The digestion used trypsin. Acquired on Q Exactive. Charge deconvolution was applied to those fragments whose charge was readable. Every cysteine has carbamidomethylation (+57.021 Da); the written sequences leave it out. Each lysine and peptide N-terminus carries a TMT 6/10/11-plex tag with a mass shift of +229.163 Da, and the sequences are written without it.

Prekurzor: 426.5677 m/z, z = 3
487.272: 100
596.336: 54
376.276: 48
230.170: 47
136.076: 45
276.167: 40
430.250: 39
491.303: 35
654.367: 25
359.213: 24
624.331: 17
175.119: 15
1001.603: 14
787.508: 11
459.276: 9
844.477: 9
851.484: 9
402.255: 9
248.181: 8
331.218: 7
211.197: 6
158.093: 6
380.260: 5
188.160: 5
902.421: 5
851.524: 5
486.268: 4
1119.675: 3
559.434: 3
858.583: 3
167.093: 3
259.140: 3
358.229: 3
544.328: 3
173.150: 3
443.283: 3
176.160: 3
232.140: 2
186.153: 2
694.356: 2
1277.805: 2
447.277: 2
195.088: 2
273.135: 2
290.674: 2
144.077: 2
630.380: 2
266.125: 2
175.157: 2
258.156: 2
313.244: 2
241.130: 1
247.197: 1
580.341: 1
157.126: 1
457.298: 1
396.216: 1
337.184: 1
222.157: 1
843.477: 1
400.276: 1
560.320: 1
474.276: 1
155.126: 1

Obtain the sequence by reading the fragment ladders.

The precursor's neutral mass is 1276.681 Da, given m/z 426.5677 and charge 3+.

y ladder from the C-terminus, baseline water + proton = 19.018:
y1 376.276: +357.258 = K(+229.16)
y2 491.303: +115.027 = D
y3 654.367: +163.064 = Y
The whole peptide (MH+) lies 623.32 above the last y ion, matching an unassigned stretch

b-ion series, N-terminus onward, starting at 1.007 (a proton):
b1 359.213: +358.206 = E with the terminal +229.16
b2 430.250: +71.037 = A
b3 487.272: +57.022 = G
b4 624.331: +137.059 = H
b6 902.421: +278.090 = a gap that may be D + Y, or F + M, or M + M(+15.99) (this step gives no order)
From the final b ion to the whole peptide (MH+ minus water): 357.26 = K(+229.16)

Peptide matched to the spectrum: EAGHYDK, computed mass 1276.682 Da.

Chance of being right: 0.99
Marked peaks:
- imm. Y, 136.076
- int GH-CO, 167.093
- int GH, 195.088
- tag ion, 230.170
- int AGH, 266.125
- a1, 331.218
- b1, 359.213
- y1, 376.276
- y4++, 396.216
- a2, 402.255
- b2, 430.250
- a3, 459.276
- y2-NH3, 474.276
- b3, 487.272
- y2, 491.303
- a4, 596.336
- b4, 624.331
- y3, 654.367
- b6, 902.421